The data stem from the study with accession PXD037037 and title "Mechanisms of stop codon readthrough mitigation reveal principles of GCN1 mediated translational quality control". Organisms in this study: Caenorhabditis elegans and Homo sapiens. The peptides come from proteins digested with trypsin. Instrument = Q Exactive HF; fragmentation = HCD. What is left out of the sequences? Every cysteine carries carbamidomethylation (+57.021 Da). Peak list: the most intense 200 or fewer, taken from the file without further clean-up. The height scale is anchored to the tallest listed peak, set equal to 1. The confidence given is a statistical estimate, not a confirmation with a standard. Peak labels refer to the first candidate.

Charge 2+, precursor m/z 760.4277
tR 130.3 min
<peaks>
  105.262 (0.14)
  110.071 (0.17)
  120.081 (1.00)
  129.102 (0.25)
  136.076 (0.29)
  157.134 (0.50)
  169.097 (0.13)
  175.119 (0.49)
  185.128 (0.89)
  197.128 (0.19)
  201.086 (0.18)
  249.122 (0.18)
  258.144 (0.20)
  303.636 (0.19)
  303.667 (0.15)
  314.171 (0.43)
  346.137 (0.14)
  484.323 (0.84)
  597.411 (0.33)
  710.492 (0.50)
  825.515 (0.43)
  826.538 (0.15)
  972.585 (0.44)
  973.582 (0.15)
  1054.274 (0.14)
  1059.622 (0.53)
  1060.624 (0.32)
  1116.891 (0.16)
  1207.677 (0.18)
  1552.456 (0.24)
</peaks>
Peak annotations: imm F at 120.081, a2 at 157.134, y1 at 175.119, b2 at 185.128, internal PV at 197.128, internal AE at 201.086, b3 at 314.171, y4 at 484.323, y5 at 597.411, y6 at 710.492, y7 at 825.515, y8 at 972.585, y8+i at 973.582, y9 at 1059.622, y9+i at 1060.624
Peptide: IAEFSFDLLPVIR [0.99]
Mods: none
Formula: C73H114N16O19
Calculated mass: 1518.8446 Da
Precursor error: -2.5 ppm
Explained intensity: 73%
Protein: Little elongation complex subunit 1 (ICE1, Q9Y2F5)
Position in protein: 1922-1934
Neutral mass: 1518.841 Da